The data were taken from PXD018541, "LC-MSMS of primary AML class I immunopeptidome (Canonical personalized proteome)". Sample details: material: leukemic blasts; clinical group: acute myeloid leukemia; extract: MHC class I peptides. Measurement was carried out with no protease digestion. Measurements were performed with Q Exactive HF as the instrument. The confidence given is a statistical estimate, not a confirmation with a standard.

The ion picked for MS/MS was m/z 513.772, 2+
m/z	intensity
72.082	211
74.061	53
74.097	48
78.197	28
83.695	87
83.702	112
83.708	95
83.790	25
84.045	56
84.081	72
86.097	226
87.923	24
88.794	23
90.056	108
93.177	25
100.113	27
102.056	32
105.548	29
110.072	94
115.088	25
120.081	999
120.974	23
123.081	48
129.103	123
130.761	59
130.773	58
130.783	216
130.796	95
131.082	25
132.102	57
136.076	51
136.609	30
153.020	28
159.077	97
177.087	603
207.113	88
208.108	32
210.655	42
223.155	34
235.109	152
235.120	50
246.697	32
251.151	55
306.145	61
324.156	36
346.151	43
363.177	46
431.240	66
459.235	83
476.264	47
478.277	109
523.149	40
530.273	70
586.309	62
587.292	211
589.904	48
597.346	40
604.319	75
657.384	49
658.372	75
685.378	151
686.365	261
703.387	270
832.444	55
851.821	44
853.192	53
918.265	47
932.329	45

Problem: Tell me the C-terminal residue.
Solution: A, alanine.

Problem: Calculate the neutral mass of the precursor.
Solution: The neutral mass is 1025.529 Da, from (m/z − 1.00728) × 2.

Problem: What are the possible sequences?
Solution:
* QPHIAGVFSA, probability 0.99

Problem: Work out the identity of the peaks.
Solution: y_1 at 90.056 | y_2 at 177.087 | y_3 at 324.156 | b_3 at 363.177 | b_4 at 476.264 | b_6 at 604.319 | b_7 at 703.387 | y_2-H2O at 159.077 | y_3-H2O at 306.145 | b_2-H2O at 208.108 | b_3-NH3 at 346.151 | b_4-NH3 at 459.235 | b_5-NH3 at 530.273 | b_6-H2O at 586.309 | b_6-NH3 at 587.292 | b_7-H2O at 685.378 | b_7-NH3 at 686.365 | b_8-H2O at 832.444 | internal FS-CO at 207.113 | internal HI-CO at 223.155 | internal FS at 235.109 | internal PH at 235.120 | internal HI at 251.151 | imm. V at 72.082 | imm. Q-NH3 at 84.045 | imm. L/I at 86.097 | imm. H at 110.072 | imm. F at 120.081

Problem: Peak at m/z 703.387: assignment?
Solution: Identity of m/z 703.387: b_7 - the first 7 residues (QPHIAGV), charge 1+.